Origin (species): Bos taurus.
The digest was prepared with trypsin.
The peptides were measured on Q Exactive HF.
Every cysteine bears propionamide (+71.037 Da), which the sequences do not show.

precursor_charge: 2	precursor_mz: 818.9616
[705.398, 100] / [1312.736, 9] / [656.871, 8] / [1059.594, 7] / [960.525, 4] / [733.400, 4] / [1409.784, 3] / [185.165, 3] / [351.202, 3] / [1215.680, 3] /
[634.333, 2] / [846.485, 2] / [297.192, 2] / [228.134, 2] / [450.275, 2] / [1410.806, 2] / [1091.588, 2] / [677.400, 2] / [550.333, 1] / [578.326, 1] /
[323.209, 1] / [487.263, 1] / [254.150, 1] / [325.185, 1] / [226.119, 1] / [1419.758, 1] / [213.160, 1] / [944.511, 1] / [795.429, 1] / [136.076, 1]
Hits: {"AGVPPGVVNIVFGTGPR": "confident, 99%"}
Modified residues: none
Theoretical neutral mass: 1635.9097 Da
Error: -0.6 ppm
Intensity explained: 93%
Source protein: 2-aminomuconic semialdehyde dehydrogenase (ALDH8A1, Q0P5F9)
Location: 197-213
Protein's organism: Bos taurus
Neutral mass: 1635.909 Da
Peaks accounted for: internal IV-CO (185.165), internal IV (213.160), b3 (228.134), internal GVP (254.150), a4 (297.192), b4 (325.185), internal GVPP (351.202), y5 (487.263), a7 (550.333), b7 (578.326), y6 (634.333), y13^2+ (656.871), b8 (677.400), y14^2+ (705.398), y7 (733.400), y8 (846.485), y9 (960.525), y10 (1059.594), y12 (1215.680), y13 (1312.736), y14 (1409.784)